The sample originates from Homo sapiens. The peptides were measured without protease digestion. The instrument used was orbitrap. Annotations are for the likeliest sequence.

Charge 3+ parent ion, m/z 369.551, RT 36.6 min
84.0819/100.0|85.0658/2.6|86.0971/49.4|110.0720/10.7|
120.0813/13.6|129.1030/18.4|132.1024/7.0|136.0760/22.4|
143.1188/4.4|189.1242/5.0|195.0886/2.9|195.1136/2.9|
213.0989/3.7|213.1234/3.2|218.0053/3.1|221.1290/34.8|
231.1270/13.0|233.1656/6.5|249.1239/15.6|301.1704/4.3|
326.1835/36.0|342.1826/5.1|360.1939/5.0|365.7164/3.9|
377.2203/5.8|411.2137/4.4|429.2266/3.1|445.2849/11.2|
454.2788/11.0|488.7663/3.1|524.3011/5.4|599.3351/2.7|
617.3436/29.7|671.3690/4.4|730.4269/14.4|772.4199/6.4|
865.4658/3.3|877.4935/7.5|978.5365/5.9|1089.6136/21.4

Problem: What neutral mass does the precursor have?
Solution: Applying (m/z − 1.00728) × 3 yields 1105.631 Da.

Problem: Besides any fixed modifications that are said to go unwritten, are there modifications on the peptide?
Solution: Negative.

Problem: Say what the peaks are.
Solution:
  84.0819 K-NH3 immonium
  86.0971 L/I immonium
  326.1835 y3
  221.1290 internal TF-CO
  617.3436 y5
  136.0760 Y immonium
  249.1239 internal TF
  730.4269 y6
  120.0813 F immonium
  454.2788 y4
  110.0720 H immonium
  877.4935 y7
  132.1024 y1
  978.5365 y8
  377.2203 b3
  189.1242 y2
  360.1939 b3-NH3
  365.7164 y6²⁺
  213.1234 b2-NH3
  429.2266 internal YKH
  195.0886 internal HG

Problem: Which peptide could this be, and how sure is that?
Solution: KTFIYKHGL
Estimated confidence: 99%
Runners-up: nothing close

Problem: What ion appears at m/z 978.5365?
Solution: Peak m/z 978.5365 -> y8: the last 8 residues (TFIYKHGL), charge 1+.

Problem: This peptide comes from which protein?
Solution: Zinc finger and BTB domain-containing protein 11 (ZBTB11, O95625), residues 686 to 694.

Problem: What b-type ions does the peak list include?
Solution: b3.

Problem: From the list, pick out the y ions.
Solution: y1, y2, y3, y4, y5, y6, y7 and y8.